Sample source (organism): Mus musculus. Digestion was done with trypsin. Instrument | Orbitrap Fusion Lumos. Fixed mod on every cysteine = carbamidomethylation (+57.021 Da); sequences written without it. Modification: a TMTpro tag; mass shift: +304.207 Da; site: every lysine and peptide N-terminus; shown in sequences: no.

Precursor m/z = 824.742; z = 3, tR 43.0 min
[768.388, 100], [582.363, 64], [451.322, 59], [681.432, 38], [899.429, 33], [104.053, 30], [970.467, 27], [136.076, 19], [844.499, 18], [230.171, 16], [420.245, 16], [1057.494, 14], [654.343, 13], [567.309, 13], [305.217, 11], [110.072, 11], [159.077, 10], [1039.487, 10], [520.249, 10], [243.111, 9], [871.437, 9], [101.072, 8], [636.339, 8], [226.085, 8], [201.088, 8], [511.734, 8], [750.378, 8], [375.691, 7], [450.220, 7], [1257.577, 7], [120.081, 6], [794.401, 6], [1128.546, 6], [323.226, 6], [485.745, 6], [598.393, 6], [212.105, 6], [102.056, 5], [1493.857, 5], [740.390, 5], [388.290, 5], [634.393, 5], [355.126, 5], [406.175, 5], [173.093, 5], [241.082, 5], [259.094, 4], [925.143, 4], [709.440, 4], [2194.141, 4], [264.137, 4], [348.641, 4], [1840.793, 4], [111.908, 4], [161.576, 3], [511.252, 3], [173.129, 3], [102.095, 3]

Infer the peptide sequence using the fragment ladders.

The precursor sits at m/z 824.742 with charge 3+, so the neutral mass is 2471.204 Da.

The y ions, taken from the C-terminus, build up from water plus a proton (19.018):
y1 451.322: +432.304 = K(+304.21)
y2 582.363: +131.041 = M
y3 681.432: +99.069 = V
y4 844.499: +163.067 = Y
From the last y ion to the intact peptide (MH+): 1627.71 = a gap, left open

From a start of one proton (1.007), the b ions read from the N-terminal end:
b1 420.245: +419.238 = D with the terminal +304.21
b2 567.309: +147.064 = F
b3 654.343: +87.034 = S
b4 768.388: +114.045 = N
b5 899.429: +131.041 = M
b6 970.467: +71.038 = A
b7 1057.494: +87.027 = S
b8 1128.546: +71.052 = A
b9 1257.577: +129.031 = E

Joining the ladders at b 1257.577 and y 844.499: 371.14 = a gap, left open

What the steps support is DFSNMASAE[gap 371.14]YVMK; they leave the rest open.

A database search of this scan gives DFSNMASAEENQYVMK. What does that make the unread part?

ENQ accounts for the 371.14 gap (calc. 371.144).
Calculated mass 2471.196 Da; observed 2471.204 Da.

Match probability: 99%
Assigned peaks: 451.32: y1 | 582.36: y2 | 681.43: y3 | 844.50: y4 | 420.25: b1 | 567.31: b2 | 654.34: b3 | 768.39: b4 | 899.43: b5 | 970.47: b6 | 1057.49: b7 | 1128.55: b8 | 1257.58: b9 | 636.34: b3-H2O | 750.38: b4-H2O | 1039.49: b7-H2O | 740.39: a4 | 871.44: a5 | 159.08: internal-AS | 173.09: internal-AE-CO | 201.09: internal-AE | 241.08: internal-EE-H2O | 243.11: internal-NQ | 259.09: internal-EE | 406.18: internal-NQY | 101.07: immonium Q | 102.06: immonium E | 104.05: immonium M | 120.08: immonium F | 136.08: immonium Y | 305.22: tag ion